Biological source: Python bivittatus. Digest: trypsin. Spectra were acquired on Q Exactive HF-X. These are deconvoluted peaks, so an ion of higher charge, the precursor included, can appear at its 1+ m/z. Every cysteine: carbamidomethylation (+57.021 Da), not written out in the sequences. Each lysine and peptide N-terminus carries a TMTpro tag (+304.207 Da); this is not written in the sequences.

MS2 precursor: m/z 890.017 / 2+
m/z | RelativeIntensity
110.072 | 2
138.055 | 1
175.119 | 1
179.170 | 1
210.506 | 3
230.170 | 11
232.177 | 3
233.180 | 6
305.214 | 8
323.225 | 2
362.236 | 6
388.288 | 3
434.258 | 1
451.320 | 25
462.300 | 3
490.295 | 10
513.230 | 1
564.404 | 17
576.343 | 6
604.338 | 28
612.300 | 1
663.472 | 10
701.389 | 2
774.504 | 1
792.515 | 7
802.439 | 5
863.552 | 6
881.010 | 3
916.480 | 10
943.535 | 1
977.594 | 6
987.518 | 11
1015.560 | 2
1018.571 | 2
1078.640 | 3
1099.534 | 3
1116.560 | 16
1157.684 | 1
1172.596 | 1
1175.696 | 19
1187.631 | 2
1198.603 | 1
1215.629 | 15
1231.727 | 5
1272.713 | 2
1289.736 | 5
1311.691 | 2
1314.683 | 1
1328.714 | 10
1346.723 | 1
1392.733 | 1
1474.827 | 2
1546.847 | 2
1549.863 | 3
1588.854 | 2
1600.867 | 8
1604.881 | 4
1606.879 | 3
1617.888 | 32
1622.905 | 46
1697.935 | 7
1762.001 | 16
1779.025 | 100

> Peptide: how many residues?
Residue count: 11.

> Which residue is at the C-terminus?
The residue is lysine (K).

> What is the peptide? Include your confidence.
GQNPTNAEVLK
Probability correct: 0.99
Alternatives: nothing close

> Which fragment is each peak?
| m/z | ion |
|---|---|
| 451.32 | y1 |
| 564.40 | y2 |
| 663.47 | y3 |
| 792.52 | y4 |
| 863.55 | y5 |
| 977.59 | y6 |
| 1078.64 | y7 |
| 1175.70 | y8 |
| 1289.74 | y9 |
| 362.24 | b1 |
| 490.30 | b2 |
| 604.34 | b3 |
| 701.39 | b4 |
| 802.44 | b5 |
| 916.48 | b6 |
| 987.52 | b7 |
| 1116.56 | b8 |
| 1215.63 | b9 |
| 1328.71 | b10 |
| 774.50 | y4-H2O |
| 1157.68 | y8-H2O |
| 1272.71 | y9-NH3 |
| 1099.53 | b8-NH3 |
| 1198.60 | b9-NH3 |
| 1311.69 | b10-NH3 |
| 462.30 | a2 |
| 576.34 | a3 |
| 1187.63 | a9 |
| 881.01 | p-H2O++ |
| 1779.03 | p |
| 513.23 | internal-PTNAE |
| 612.30 | internal-PTNAEV |
| 305.21 | tag ion |